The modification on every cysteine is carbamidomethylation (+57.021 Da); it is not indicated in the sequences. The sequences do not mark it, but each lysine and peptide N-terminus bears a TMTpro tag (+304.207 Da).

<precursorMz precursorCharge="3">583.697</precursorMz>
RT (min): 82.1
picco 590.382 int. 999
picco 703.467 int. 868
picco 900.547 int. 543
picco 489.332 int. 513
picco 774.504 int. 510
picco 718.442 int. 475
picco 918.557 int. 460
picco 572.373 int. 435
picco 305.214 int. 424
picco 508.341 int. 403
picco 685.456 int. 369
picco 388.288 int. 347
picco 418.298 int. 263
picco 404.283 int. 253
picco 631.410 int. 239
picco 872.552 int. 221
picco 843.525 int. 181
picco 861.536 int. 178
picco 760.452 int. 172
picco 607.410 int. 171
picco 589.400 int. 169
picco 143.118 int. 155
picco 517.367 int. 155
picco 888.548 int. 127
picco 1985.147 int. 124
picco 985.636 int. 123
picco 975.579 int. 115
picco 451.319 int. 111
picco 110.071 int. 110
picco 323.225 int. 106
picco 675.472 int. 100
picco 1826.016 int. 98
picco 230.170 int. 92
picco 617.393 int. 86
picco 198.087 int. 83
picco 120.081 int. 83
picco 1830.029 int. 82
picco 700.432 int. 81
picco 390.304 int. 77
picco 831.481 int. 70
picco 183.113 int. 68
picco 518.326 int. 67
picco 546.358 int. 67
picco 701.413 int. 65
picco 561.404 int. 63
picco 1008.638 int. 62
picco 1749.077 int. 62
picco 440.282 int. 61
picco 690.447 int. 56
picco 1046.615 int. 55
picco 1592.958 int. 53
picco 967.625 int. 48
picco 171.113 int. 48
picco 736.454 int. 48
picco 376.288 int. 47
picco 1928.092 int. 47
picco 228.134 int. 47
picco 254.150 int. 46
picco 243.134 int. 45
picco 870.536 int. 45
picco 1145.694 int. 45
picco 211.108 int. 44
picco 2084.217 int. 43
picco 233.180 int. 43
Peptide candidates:
#1 IATLASGLE(-h2o)VGK (90%)
Mods: dehydration on E9
Calculated monoisotopic mass: 1748.0693 Da
Share of listed intensity explained: 71%
Protein: Sodium/potassium-transporting ATPase subunit alpha-3 (Atp1a3, P06687)
Order taken from the database: none
Peak identities:
* 451.319 = y1
* 508.341 = y2
* 607.410 = y3
* 718.442 = y4
* 888.548 = y6
* 975.579 = y7
* 1046.615 = y8
* 418.298 = b1
* 489.332 = b2
* 590.382 = b3
* 703.467 = b4
* 774.504 = b5
* 861.536 = b6
* 918.557 = b7
* 589.400 = y3-H2O
* 700.432 = y4-H2O
* 701.413 = y4-NH3
* 870.536 = y6-H2O
* 572.373 = b3-H2O
* 685.456 = b4-H2O
* 843.525 = b6-H2O
* 900.547 = b7-H2O
* 390.304 = a1
* 675.472 = a4
* 1749.077 = prec
* 143.118 = int. GL-CO
* 171.113 = int. GL
* 183.113 = int. E(-h2o)V-CO
* 211.108 = int. E(-h2o)V
* 305.214 = tag ion

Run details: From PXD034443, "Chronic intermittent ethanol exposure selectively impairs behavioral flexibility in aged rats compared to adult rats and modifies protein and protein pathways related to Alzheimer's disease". The biological source of the sample is Rattus norvegicus. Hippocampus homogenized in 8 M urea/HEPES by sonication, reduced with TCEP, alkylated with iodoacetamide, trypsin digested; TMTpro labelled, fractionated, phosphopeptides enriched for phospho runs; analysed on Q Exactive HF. Sample conditions: material: hippocampus; time: young adult (8 weeks old at start); tmt mix: ethanol gavage and water gavage rats; fraction: 15. Protein cleavage by trypsin. Which instrument? Q Exactive HF.